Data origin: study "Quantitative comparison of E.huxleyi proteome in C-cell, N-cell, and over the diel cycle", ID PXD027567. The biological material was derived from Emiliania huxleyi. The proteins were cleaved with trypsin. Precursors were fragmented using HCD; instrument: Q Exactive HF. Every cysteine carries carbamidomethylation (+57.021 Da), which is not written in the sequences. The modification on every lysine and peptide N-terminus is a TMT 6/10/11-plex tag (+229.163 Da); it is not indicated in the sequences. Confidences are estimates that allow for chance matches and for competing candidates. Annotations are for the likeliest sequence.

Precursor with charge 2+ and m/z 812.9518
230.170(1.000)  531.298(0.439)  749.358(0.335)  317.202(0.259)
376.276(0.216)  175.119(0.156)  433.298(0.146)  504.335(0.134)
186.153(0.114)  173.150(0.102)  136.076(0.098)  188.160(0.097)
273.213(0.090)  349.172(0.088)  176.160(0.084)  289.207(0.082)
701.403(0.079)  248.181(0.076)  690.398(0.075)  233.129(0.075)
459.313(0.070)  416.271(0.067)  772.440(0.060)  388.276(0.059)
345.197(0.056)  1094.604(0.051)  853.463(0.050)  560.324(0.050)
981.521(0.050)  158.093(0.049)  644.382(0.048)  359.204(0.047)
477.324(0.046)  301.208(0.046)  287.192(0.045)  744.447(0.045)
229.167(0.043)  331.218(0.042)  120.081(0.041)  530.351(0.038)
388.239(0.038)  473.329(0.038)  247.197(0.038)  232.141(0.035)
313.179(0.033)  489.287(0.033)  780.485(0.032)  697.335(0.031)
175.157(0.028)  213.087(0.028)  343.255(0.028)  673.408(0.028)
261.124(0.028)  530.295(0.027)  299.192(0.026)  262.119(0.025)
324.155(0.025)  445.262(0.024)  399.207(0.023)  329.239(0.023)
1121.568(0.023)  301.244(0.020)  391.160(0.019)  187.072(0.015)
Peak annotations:
- Imm-Y, 136.076
- cleaved tag, 230.170
- a1, 289.207
- b1, 317.202
- y1, 376.276
- a2, 388.276
- b2, 416.271
- y2, 433.298
- y3, 504.335
- b3, 531.298
- b4, 644.382
- a5, 673.408
- y5, 690.398
- b5, 701.403
- a6, 744.447
- b6, 772.440
- y6, 853.463
- y8, 981.521
- y9, 1094.604
- b9, 1121.568
Candidates:
  SVDLGAYGEAGK 99%
Formula: C66[13C]8H119N15[15N]2O23 | Theoretical neutral mass: 1623.8874 Da | Error: +1.0 ppm | Bond coverage: 10 of 11 | Neutral mass: 1623.889 Da